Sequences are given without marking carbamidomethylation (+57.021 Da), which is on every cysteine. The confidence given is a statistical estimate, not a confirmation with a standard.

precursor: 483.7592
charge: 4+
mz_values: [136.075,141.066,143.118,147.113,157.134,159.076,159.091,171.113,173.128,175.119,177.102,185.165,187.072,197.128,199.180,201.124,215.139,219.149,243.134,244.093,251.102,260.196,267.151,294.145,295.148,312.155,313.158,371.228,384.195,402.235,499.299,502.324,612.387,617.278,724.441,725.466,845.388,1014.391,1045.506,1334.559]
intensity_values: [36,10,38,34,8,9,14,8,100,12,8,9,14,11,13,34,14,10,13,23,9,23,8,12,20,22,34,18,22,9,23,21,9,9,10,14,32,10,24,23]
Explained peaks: 173.128 (a2) | 201.124 (b2) | 147.113 (y1) | 1045.506 (b10) | 260.196 (y2) | 502.324 (y4) | 371.228 (y3-H2O)
Peptide matches:
1) SLGEVGHHIDLSGQLELK - 90%
Modified residues: none; Theoretical neutral mass: 1931.0112 Da; Error: -1.8 ppm; Explained intensity: 33%; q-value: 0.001; Organism: Mus musculus; Specificity: one end was not made by the enzyme; Order not fixed by the main ion series: S1-L2, G3-D10, L11-Q14, L15-E16

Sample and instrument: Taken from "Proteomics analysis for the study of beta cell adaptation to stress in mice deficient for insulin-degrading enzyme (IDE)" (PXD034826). The sample originates from Mus musculus. Experimental condition: strain: NOD; material: pancreatic islets. Protease for the digest: trypsin. Data acquired on timsTOF. Charge deconvolution was applied to those fragments whose charge was readable.